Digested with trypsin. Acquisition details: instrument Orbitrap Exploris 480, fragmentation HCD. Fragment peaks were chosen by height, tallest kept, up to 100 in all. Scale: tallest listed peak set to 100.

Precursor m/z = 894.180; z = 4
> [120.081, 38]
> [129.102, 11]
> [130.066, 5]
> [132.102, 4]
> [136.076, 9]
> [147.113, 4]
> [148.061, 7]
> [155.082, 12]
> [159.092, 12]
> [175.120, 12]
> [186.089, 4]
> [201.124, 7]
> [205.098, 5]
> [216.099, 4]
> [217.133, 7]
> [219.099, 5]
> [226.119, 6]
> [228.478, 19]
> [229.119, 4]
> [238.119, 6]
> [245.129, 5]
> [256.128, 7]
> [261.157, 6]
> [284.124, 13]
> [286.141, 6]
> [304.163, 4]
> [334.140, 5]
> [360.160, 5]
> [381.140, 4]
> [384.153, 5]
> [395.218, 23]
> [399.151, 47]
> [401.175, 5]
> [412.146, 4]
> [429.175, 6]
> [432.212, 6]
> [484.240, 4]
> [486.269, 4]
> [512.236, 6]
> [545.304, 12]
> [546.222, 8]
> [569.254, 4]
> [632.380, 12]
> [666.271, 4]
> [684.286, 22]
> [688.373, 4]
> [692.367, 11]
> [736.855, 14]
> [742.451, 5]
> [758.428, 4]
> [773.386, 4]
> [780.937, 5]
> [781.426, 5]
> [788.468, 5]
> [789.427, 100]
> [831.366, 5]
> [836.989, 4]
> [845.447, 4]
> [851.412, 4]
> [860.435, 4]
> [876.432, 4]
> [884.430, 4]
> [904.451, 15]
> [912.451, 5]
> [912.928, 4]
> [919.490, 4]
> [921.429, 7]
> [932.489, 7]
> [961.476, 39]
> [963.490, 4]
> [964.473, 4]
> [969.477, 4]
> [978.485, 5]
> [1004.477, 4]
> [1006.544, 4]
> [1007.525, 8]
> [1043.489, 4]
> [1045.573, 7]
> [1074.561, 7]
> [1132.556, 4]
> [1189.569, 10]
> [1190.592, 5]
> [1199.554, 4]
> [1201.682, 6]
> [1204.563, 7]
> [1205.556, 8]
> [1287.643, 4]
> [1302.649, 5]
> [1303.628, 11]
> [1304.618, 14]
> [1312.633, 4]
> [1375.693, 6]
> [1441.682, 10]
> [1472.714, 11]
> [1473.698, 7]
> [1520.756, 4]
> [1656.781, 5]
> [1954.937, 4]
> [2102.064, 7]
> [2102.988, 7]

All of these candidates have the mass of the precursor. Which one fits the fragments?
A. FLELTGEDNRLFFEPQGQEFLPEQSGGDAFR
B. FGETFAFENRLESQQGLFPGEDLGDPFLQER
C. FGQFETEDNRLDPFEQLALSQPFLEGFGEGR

Which one? B, FGETFAFENRLESQQGLFPGEDLGDPFLQER.

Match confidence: almost certain, 99%
Interpreted peaks:
m/z 175.120: y1
m/z 304.163: y2
m/z 545.304: y4
m/z 692.367: y5
m/z 789.427: y6
m/z 395.218: y6(2+)
m/z 904.451: y7
m/z 961.476: y8
m/z 1074.561: y9
m/z 1472.714: y13
m/z 736.855: y13(2+)
m/z 205.098: b2
m/z 334.140: b3
m/z 1199.554: b10
m/z 1312.633: b11
m/z 1441.682: b12
m/z 1656.781: b14
m/z 921.429: b16(2+)
m/z 1954.937: b17
m/z 912.928: b16-17(2+)
m/z 155.082: int PG
m/z 186.089: int QG
m/z 201.124: int DL-28
m/z 216.099: int SQ
m/z 217.133: int FP-28
m/z 229.119: int DL
m/z 245.129: int FP
m/z 284.124: int PGE
m/z 286.141: int DLG
m/z 399.151: int PGED
m/z 486.269: int RLES
m/z 512.236: int PGEDL
m/z 569.254: int PGEDLG
m/z 120.081: immonium F